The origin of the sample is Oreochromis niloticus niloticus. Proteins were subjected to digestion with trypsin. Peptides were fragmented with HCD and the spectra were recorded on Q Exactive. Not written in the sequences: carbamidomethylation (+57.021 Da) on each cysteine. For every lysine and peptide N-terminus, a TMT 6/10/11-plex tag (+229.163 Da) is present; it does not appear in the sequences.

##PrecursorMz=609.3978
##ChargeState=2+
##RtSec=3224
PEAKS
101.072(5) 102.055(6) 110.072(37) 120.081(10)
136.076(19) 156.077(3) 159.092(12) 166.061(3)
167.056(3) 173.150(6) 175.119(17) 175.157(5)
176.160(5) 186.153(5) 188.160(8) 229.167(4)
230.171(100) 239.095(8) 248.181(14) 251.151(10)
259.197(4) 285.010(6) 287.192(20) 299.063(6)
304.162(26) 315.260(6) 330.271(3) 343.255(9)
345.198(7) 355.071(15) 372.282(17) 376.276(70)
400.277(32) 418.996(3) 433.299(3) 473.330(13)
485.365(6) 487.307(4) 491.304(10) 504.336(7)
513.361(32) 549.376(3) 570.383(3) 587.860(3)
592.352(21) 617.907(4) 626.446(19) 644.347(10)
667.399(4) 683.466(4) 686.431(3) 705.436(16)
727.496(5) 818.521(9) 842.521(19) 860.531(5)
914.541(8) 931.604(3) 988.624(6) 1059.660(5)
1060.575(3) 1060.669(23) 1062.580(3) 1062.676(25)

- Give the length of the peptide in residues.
  7 residues long.

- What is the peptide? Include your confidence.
  GLLITDK
Assignment confidence: almost certain

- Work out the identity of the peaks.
  y1 +K = 376.28, y2 +D = 491.30, y3 +T = 592.35, y4 +I = 705.44, y5 +L = 818.52, y6 +L = 931.60, b1 +G = 287.19, b2 +L = 400.28, b3 +L = 513.36, b4 +I = 626.45, b5 +T = 727.50, b6 +D = 842.52, a1 = 259.20, a2 = 372.28, a3 = 485.37, whole tag = 230.17

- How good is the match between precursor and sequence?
  By calculation the m/z is 609.3971, which means an error of +1.1 ppm.

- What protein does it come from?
  Myosin IG (MYO1G, A0A669DJN1), residues 877 to 883.

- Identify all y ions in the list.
  y1, y2, y3, y4, y5 and y6.

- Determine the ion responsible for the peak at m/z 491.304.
  Assignment for m/z 491.304: y2, i.e. the last 2 residues (DK), charge 1+.